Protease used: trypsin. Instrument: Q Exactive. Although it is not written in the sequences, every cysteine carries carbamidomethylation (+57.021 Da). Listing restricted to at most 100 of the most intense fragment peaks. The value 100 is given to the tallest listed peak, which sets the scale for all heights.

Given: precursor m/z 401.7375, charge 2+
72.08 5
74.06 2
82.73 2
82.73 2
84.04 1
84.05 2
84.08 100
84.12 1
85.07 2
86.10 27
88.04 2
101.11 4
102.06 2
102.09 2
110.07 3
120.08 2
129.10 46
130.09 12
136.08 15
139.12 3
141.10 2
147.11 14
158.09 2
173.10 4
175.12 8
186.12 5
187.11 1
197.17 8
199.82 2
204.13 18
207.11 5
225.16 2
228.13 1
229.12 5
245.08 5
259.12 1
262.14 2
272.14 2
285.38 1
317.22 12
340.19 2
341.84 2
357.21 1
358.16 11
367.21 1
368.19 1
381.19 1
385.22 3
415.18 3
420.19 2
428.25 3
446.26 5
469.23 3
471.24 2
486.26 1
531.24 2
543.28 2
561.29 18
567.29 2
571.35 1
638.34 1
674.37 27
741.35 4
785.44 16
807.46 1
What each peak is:
| m/z | ion |
|---|---|
| 84.08 | K-NH3 immonium |
| 129.10 | y1-H2O |
| 86.10 | L/I immonium |
| 674.37 | y6 |
| 204.13 | y2 |
| 561.29 | y5 |
| 147.11 | y1 |
| 130.09 | y1-NH3 |
| 317.22 | y3 |
| 358.16 | int(LDE) |
| 186.12 | y2-H2O |
| 446.26 | y4 |
| 101.11 | a1 |
| 428.25 | y4-H2O |
| 469.23 | b4-NH3 |
| 415.18 | int(DELG) |
| 102.06 | E immonium |
| 340.19 | b3-NH3 |
| 225.16 | b2-NH3 |
| 471.24 | int(LDEL) |
| 84.05 | E-H2O immonium |
| 543.28 | y5-H2O |
| 88.04 | D immonium |
| 486.26 | b4 |
| 187.11 | y2-NH3 |
| 357.21 | b3 |
Match: KLDELGK (firm)
Monoisotopic mass: 801.4596 Da
Mass error: +1.0 ppm
Explained intensity: 73%
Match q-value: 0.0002
Neutral mass: 801.460 Da